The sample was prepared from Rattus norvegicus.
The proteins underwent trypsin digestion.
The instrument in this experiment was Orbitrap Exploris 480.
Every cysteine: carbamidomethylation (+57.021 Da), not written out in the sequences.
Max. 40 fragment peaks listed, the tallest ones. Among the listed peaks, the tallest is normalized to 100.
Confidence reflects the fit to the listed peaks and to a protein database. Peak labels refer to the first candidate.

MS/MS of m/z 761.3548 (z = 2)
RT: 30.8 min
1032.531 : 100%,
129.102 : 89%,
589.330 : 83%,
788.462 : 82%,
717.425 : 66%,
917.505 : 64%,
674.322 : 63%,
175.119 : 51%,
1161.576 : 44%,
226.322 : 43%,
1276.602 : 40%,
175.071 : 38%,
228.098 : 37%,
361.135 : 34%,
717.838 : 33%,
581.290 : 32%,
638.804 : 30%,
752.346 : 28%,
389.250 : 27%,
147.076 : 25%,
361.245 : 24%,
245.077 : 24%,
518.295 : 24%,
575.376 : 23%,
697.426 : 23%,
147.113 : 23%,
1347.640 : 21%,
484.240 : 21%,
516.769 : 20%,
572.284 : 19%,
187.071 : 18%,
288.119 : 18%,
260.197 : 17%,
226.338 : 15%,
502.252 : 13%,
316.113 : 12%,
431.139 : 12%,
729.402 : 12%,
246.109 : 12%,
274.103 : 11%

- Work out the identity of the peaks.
  y1: 175.12
y3: 389.25
y4: 518.30
y5: 589.33
y6: 717.43
y7: 788.46
y8: 917.51
y9: 1032.53
y9++: 516.77
y10: 1161.58
y10++: 581.29
y11: 1276.60
y11++: 638.80
y12: 1347.64
y12++: 674.32
y13++: 717.84
b2: 175.07
b3: 246.11
b4: 361.14
y10-H2O++: 572.28
b3-H2O: 228.10
a2: 147.08
p-H2O++: 752.35
internal AN(+0.98): 187.07
internal N(+0.98)E: 245.08
internal SAN(+0.98): 274.10
internal AN(+0.98)E: 316.11
internal AN(+0.98)ED: 431.14

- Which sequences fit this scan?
  SSAN(+0.98)EDEAKAETIR
Confidence in the match: secure, 99%